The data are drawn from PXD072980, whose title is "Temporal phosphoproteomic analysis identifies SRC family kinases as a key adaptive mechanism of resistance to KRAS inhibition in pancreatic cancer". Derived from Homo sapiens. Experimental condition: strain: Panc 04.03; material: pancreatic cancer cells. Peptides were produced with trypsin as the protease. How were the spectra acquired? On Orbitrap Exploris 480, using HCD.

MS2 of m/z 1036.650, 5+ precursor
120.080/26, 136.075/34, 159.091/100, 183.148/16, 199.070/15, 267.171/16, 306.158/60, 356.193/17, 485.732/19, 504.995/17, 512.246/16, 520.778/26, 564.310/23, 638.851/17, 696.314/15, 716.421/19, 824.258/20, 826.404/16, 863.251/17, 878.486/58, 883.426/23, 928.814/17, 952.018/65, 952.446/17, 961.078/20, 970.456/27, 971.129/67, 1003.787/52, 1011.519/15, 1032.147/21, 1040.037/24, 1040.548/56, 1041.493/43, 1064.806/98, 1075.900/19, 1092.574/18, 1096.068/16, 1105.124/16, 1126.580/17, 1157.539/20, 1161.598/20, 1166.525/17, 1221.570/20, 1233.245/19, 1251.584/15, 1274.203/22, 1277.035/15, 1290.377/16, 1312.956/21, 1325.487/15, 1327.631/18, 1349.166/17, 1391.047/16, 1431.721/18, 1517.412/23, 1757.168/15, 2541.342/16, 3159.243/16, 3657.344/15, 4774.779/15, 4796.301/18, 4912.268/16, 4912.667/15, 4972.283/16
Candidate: (tmtpro)-MAGFDGSAWDEEEEEPPDHQY(ph)Y(ph)NDFPGK(tmtpro)EPPLGGVVDMR
Confidence: good, 90%
Other candidates: -
PTMs: a TMTpro tag on the N-terminus, phosphorylation on Y21, phosphorylation on Y22 and a TMTpro tag on K28
Formula: C210[13C]14H324N50[15N]4O79P2S2
Monoisotopic mass: 5178.2263 Da
Matched intensity: 43%
Backbone bonds with an ion: 10 of 38
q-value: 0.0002
Taxon: Homo sapiens
Measured neutral mass: 5178.214 Da
Residues the ladder does not order: M1-G3, F4-D5, W9-E15, P16-D24, P26-E29, P30-D37, M38-R39
Marked peaks: 159.09 = W immonium | 1064.81 = y24+++ | 952.02 = y15++ | 306.16 = y2+ | 878.49 = y14++ | 1040.55 = y10+ | 1041.49 = b8+ | 136.08 = Y immonium | 970.46 = b7+ | 120.08 = F immonium | 520.78 = y10++ | 883.43 = b6+ | 564.31 = b3+ | 716.42 = internal PGK(tmtpro)E | 952.45 = b7-H2O+ | 826.40 = b5+